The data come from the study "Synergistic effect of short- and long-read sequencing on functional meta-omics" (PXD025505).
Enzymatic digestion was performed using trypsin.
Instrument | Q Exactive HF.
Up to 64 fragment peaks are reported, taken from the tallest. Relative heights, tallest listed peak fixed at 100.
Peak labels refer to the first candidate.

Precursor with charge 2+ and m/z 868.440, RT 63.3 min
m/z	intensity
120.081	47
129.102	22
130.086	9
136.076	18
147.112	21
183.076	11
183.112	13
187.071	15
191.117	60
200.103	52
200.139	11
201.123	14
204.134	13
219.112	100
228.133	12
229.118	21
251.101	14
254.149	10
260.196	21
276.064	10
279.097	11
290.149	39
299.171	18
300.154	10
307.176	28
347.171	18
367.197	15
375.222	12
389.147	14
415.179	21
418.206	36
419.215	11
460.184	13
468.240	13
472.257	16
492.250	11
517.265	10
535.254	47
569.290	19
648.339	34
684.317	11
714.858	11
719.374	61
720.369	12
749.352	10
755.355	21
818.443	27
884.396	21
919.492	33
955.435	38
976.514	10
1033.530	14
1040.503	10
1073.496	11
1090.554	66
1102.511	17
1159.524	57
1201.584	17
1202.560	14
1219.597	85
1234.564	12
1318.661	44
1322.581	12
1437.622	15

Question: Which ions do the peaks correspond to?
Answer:
y1 147.112
y2 260.196
y3 375.222
y4 535.254
y5 648.339
y6 719.374
y7 818.443
y8 919.492
y9 1033.530
y9++ 517.265
y10 1090.554
y11 1219.597
y12 1318.661
b2 219.112
b3 290.149
b4 418.206
y1-H2O 129.102
y1-NH3 130.086
y11-H2O 1201.584
y11-NH3 1202.560
y13-H2O++ 714.858
a2 191.117
int TV-H2O 183.112
int AQ 200.103
int QV-CO 200.139
int TV 201.123
int QV 228.133
int VE 229.118
int C(cam)D 276.064
int AQV 299.171
int FAQ 347.171
int LC(cam)D 389.147
int ALC(cam)D 460.184
imm. F 120.081

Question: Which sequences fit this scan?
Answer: AFAQVEGNTVALC(cam)DIK
ID confidence: 99%
Looks chimeric with: ADIDYGFAEADTTYGK (2+, m/z 868.88): b2 187.071, y2 204.134, b3 300.154, y3 367.197, b4 415.179, y5 569.290, y6 684.317, y7 755.355, y8 884.396, y9 955.435, y11 1159.524, y12 1322.581, y13 1437.622